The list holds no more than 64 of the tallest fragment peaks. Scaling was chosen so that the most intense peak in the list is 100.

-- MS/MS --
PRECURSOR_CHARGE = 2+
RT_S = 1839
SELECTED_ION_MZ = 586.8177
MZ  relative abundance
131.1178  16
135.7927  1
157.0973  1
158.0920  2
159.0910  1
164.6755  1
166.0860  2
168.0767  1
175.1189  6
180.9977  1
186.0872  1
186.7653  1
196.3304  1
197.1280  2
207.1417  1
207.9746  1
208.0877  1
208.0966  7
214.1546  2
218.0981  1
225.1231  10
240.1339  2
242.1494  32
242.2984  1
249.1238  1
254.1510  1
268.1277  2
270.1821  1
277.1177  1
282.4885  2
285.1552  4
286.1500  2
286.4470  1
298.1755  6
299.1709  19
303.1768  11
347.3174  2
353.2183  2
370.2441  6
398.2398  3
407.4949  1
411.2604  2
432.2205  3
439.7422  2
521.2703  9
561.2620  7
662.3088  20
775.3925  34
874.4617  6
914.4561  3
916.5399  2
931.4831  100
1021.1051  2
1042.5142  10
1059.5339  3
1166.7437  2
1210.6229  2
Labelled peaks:
* 157.0973 = internal GV
* 158.0920 = y(1)-NH3
* 175.1189 = y(1)
* 186.0872 = internal QG
* 214.1546 = a(2)
* 225.1231 = b(2)-NH3
* 242.1494 = b(2)
* 270.1821 = internal GVL
* 285.1552 = internal QGV
* 286.1500 = y(2)-NH3
* 299.1709 = b(3)
* 303.1768 = y(2)
* 370.2441 = a(4)
* 398.2398 = b(4)
* 432.2205 = y(3)
* 521.2703 = y(9)-H2O(2+)
* 561.2620 = y(4)
* 662.3088 = y(5)
* 775.3925 = y(6)
* 874.4617 = y(7)
* 914.4561 = y(8)-NH3
* 931.4831 = y(8)
* 1042.5142 = y(9)-NH3
* 1059.5339 = y(9)
Best candidate: IQGVLTEEQR
Estimated probability: 99%
Elemental formula: C49H85N15O18; Monoisotopic mass: 1171.6197 Da; Precursor error: +1.0 ppm; Intensity explained: 80%; Cleavages seen: 9 of 9; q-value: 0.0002; Neutral mass: 1171.621 Da; Residues whose order the peaks leave open: none

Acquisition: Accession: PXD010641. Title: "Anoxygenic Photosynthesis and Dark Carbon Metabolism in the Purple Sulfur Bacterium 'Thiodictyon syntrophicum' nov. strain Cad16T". The origin of the sample is Candidatus Thiodictyon syntrophicum str. Cad16. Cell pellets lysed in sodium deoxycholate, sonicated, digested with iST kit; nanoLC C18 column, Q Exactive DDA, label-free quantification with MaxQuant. The sample: strain: Cad16T; genome: GCA_002813775.1; material: cells from in situ dialysis bag culture; medium: autotrophic Pfennig's medium II; setting: Lake Cadagno chemocline, in situ. Proteins were digested with trypsin. The measurements used Q Exactive as the mass spectrometer and HCD for fragmentation.